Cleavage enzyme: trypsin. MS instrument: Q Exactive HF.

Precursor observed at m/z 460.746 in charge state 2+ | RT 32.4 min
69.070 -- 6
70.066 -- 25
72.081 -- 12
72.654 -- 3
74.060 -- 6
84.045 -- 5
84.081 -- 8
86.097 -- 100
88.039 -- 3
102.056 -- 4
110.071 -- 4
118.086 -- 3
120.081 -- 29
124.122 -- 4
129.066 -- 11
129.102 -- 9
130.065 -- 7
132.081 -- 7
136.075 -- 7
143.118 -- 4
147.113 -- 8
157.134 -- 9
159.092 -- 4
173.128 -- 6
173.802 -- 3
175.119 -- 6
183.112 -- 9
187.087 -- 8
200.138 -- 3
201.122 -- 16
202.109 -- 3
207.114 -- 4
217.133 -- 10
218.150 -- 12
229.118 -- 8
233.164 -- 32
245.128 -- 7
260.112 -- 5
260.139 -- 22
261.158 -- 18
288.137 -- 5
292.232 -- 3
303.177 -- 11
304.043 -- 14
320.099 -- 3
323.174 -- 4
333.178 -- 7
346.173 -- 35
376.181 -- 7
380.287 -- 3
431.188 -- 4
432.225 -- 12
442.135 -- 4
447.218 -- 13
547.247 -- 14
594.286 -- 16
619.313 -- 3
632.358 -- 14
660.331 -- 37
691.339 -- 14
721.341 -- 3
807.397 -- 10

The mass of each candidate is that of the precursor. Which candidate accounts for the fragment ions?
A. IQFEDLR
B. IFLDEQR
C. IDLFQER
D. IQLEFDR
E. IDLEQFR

Candidate B. Matching the b and y ions to the spectrum gives 2 for A, 7 for B, 4 for C, 2 for D and 3 for E.

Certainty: firm
Explained peaks:
175.119	y1
303.177	y2
432.225	y3
547.247	y4
660.331	y5
807.397	y6
261.158	b2
233.164	a2
84.045	imm E-18
86.097	imm L/I
88.039	imm D
102.056	imm E
120.081	imm F
Probable second peptide in the scan: LDPFADGGK, charge 2, m/z 460.23; its peaks: y1 147.113, b2 229.118, y4 376.181, y5 447.218, y6 594.286, y7 691.339